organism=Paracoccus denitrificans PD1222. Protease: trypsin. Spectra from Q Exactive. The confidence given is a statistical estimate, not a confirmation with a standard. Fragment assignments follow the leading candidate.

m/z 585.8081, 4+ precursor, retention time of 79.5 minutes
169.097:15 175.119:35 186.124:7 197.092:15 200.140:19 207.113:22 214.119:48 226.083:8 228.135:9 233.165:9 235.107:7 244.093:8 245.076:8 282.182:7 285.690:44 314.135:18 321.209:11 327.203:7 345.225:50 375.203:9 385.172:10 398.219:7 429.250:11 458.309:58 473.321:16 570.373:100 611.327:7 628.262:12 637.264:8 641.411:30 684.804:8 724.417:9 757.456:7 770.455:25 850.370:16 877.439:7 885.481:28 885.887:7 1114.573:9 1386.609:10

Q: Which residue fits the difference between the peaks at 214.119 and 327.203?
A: The gap is 113.084, which matches leucine or isoleucine (L/I), residue mass 113.084.

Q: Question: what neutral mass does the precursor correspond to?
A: The expression (m/z − 1.00728) × 4 evaluates to 2339.203 Da.

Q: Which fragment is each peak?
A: 175.12 (y1), 473.32 (y4), 570.37 (y5), 285.69 (y5²⁺), 641.41 (y6), 321.21 (y6²⁺), 770.46 (y7), 885.48 (y8), 877.44 (y15²⁺), 214.12 (b2), 327.20 (b3), 724.42 (b6), 200.14 (y3-NH3²⁺), 197.09 (b2-NH3), 186.12 (a2), 169.10 (int AP), 226.08 (int EN-H2O), 228.14 (int NL), 244.09 (int EN), 245.08 (int DE), 375.20 (int NLF), 398.22 (int FIH)

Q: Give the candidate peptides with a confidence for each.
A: VNLFIHVNFENQDEAPGLKR
Assignment confidence: 0.99
Likely co-fragmented peptide: AYEDGGHAYHATLPTDALLGLR, charge 4, m/z 586.04; its peaks: 235.11 (b2), 345.23 (y3), 458.31 (y4), 757.46 (y7), 1386.61 (b13)